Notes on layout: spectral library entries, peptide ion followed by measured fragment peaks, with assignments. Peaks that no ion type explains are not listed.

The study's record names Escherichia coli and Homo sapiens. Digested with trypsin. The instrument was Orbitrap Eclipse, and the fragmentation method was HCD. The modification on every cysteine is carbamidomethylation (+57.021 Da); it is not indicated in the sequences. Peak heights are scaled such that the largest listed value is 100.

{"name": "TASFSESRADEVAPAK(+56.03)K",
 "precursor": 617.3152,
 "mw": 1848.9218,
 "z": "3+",
 "peak_mz": [120.081, 129.102, 130.086, 143.118, 145.097, 147.113, 171.113, 173.092, 242.113, 250.166, 260.124, 331.234, 353.219, 402.271, 499.324, 570.361, 614.338, 678.860, 722.376, 795.910, 798.477, 830.421, 839.425, 874.944, 913.492, 1181.517],
 "y": [9.2, 15.7, 8.7, 18.6, 80.3, 17.6, 23.7, 53.3, 10.2, 7.5, 14.3, 24.9, 16.6, 6.0, 64.3, 23.7, 14.3, 9.5, 55.8, 27.3, 8.7, 6.2, 100.0, 11.7, 5.4, 10.5],
 "label": ["imm. F", "y1-H2O", "y1-NH3", "int VA-CO", "a2", "y1", "int VA", "b2", "b3-H2O", "y4 2+", "b3", "y2", "int PAK(+56.03)", "y3", "y4", "y5", "y11 2+", "y12 2+", "y13 2+", "y14 2+", "y7", "y15-H2O 2+", "y15 2+", "y16 2+", "y8", "b11"]}
How sure: 0.90

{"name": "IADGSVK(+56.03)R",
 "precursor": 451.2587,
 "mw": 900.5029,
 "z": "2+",
 "peak_mz": [86.096, 157.133, 158.092, 175.119, 185.128, 300.155, 342.213, 359.240, 458.309, 545.340, 602.362, 699.379, 717.389, 770.415, 788.426],
 "y": [100.0, 35.1, 3.5, 23.7, 20.5, 2.8, 6.3, 4.3, 5.6, 5.1, 36.8, 4.0, 62.9, 3.1, 44.7],
 "label": ["imm. L/I", "a2", "y1-NH3", "y1", "b2", "b3", "y2-NH3", "y2", "y3", "y4", "y5", "y6-H2O", "y6", "y7-H2O", "y7"]}
How sure: 0.90

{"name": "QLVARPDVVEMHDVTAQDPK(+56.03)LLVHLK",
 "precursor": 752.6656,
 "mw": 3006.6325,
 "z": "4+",
 "peak_mz": [110.071, 129.102, 147.112, 214.154, 242.149, 260.196, 272.160, 282.181, 350.218, 395.265, 397.255, 496.323, 502.337, 559.850, 609.408, 722.492, 736.869, 737.365, 744.478, 745.875, 748.163, 748.413, 748.662, 748.912, 786.899, 795.410, 836.927, 845.933, 872.445, 872.943, 881.450, 906.613, 945.481, 993.989, 994.484, 1002.994, 1003.666, 1051.524, 1107.614, 1118.694, 1238.656],
 "y": [19.5, 12.0, 10.9, 11.2, 8.7, 13.1, 17.8, 13.2, 9.4, 7.8, 22.1, 18.7, 100.0, 9.0, 26.2, 42.4, 8.8, 14.6, 7.6, 28.4, 9.7, 12.2, 18.6, 14.5, 10.8, 23.6, 16.9, 9.5, 9.1, 15.0, 21.7, 13.2, 12.8, 11.4, 36.6, 53.6, 41.8, 14.4, 14.0, 8.1, 10.9],
 "label": ["imm. H", "y1-H2O", "y1", "a2", "b2", "y2", "int VTA", "int PK(+56.03)", "int LVH", "int PK(+56.03)L", "y3", "y4", "y8 2+", "y9 2+", "y5", "y6", "b13-H2O 2+", "b13-NH3 2+", "int PK(+56.03)LLVH", "b13 2+", "parent-H2O 4+", "parent-NH3 4+", "parent-NH3 4+ 13C", "parent-NH3 4+ 13C2", "b14-NH3 2+", "b14 2+", "b15-H2O 2+", "b15 2+", "b16-H2O 2+", "b16-NH3 2+", "b16 2+", "y7", "b17 2+", "b18-H2O 2+", "b18-NH3 2+", "b18 2+", "y8", "b19 2+", "b10", "y9", "b11"]}
How sure: 0.90